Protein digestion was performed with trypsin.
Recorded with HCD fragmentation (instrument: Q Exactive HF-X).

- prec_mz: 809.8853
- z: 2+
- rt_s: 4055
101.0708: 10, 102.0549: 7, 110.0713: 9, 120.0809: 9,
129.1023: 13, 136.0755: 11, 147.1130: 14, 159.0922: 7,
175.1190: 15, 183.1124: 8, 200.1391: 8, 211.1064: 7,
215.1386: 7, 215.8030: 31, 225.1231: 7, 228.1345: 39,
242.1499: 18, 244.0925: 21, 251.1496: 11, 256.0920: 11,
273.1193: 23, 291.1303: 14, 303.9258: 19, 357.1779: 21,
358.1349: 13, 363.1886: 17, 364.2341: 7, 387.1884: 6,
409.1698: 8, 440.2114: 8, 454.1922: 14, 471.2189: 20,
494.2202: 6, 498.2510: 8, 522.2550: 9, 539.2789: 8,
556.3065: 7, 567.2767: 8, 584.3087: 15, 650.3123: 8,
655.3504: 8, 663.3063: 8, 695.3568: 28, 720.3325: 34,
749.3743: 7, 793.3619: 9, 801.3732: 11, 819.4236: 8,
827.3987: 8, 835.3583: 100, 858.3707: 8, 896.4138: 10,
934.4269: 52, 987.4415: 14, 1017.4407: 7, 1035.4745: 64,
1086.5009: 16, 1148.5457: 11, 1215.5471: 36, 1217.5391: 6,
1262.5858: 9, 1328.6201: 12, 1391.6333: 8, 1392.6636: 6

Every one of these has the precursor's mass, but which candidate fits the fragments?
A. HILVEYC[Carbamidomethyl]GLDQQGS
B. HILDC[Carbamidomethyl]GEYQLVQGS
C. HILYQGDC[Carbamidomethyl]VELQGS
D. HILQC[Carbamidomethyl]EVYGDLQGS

C (HILYQGDC[Carbamidomethyl]VELQGS).

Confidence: 0.90
Assignments: 1215.5471 [b10] | 720.3325 [b12-NH3 2+] | 695.3568 [b6-NH3] | 273.1193 [y3-H2O] | 1086.5009 [b9] | 291.1303 [y3] | 987.4415 [b8] | 1328.6201 [b11] | 136.0755 [Y immonium] | 251.1496 [b2] | 801.3732 [parent-NH3 2+] | 101.0708 [Q immonium] | 110.0713 [H immonium] | 655.3504 [b5] | 827.3987 [b7] | 102.0549 [E immonium] | 364.2341 [b3] | 494.2202 [b8 2+] | 387.1884 [y4-NH3]